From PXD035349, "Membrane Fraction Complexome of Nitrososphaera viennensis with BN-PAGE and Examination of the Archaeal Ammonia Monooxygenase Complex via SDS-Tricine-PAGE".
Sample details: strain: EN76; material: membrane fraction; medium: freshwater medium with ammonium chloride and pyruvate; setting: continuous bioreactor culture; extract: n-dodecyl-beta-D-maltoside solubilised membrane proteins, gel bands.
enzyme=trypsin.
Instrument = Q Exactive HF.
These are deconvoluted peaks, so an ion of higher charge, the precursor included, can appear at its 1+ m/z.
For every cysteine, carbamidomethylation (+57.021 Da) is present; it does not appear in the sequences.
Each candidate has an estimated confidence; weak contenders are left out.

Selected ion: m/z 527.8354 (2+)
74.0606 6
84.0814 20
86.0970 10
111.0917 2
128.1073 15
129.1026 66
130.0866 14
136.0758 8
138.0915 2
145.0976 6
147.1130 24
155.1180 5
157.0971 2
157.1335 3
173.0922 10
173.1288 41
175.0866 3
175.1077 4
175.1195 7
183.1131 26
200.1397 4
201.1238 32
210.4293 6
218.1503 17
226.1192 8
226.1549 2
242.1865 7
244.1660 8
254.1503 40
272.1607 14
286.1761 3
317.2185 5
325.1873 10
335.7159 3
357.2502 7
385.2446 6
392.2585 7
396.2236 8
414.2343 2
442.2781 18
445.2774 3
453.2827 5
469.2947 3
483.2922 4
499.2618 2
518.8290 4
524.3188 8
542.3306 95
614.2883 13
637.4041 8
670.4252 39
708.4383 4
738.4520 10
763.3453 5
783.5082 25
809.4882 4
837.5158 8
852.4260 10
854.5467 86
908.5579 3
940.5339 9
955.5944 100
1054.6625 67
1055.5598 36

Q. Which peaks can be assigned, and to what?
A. y1 +K at 147.1130; y2 +A at 218.1503; y3 +V at 317.2185; y4 +Q at 445.2774; y5 +P at 542.3306; y6 +K at 670.4252; y6(2+) at 335.7159; y7 +L at 783.5082; y7(2+) at 392.2585; y8 +A at 854.5467; y9 +T at 955.5944; b2 +VT at 201.1238; b3 +A at 272.1607; b4 +L at 385.2446; b7 +KPQ at 738.4520; b8 +V at 837.5158; b9 +A at 908.5579; y1-18 at 129.1026; y1-17 at 130.0866; y2-18 at 200.1397; y9-18(2+) at 469.2947; b2-18 at 183.1131; b3-18 at 254.1503; a2 at 173.1288; a3 at 244.1660; a4 at 357.2502; parent-18(2+) at 518.8290; parent at 1054.6625; internal TA-28 at 145.0976; internal TA at 173.0922; internal PQ at 226.1192; internal KP at 226.1549; internal LK at 242.1865; internal TAL at 286.1761; internal PQV at 325.1873; internal PQVA at 396.2236; internal KPQV at 453.2827; immonium T at 74.0606; immonium K-17 at 84.0814; immonium L/I at 86.0970

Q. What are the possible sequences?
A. VTALKPQVAK
Est. probability: 0.99

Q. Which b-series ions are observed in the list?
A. b2, b3, b4, b7, b8 and b9.

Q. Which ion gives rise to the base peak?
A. m/z: 955.5944 | Ion: y9 | Description: the last 9 residues (TALKPQVAK), charge 1+

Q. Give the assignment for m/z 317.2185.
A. Assignment for m/z 317.2185: y3, i.e. the last 3 residues (VAK), charge 1+.